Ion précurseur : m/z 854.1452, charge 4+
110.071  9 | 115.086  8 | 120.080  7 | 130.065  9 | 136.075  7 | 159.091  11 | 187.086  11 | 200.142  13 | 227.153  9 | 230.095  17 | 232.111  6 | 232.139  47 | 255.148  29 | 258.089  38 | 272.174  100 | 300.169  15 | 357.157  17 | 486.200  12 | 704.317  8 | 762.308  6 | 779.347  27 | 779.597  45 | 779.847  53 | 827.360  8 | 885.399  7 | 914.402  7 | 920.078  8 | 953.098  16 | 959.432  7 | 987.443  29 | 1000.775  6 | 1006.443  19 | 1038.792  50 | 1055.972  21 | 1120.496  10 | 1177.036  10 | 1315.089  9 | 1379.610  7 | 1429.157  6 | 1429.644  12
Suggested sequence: WIPC(cam)VEFELEHGFVYREHGNSPGYYDGR
Probability: 90%
Close rivals: none
PTMs: carbamidomethylation on C4
Intensity explained: 85%
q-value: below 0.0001
Measured neutral mass: 3412.552 Da
Matched peaks: 232.139 = y2, 827.360 = y7, 914.402 = y8, 885.399 = y15²⁺, 987.443 = y17²⁺, 1055.972 = y18²⁺, 704.317 = y18³⁺, 1120.496 = y19²⁺, 1177.036 = y20²⁺, 1315.089 = y22²⁺, 1379.610 = y23²⁺, 920.078 = y23³⁺, 1429.157 = y24²⁺, 953.098 = y24³⁺, 1006.443 = y25³⁺, 1038.792 = y26³⁺, 779.347 = y26⁴⁺, 300.169 = b2, 272.174 = a2, 230.095 = PC(cam)-CO internal, 258.089 = PC(cam) internal, 357.157 = PC(cam)V internal, 486.200 = PC(cam)VE internal, 762.308 = PC(cam)VEFE internal, 110.071 = imm(H), 120.080 = imm(F), 136.075 = imm(Y), 159.091 = imm(W), 779.597 = y26⁴⁺ 13C, 779.847 = y26⁴⁺ 13C2

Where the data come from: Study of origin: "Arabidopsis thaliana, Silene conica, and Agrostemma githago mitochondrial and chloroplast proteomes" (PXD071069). Protease for the digest: trypsin. Acquisition: HCD on Q Exactive HF.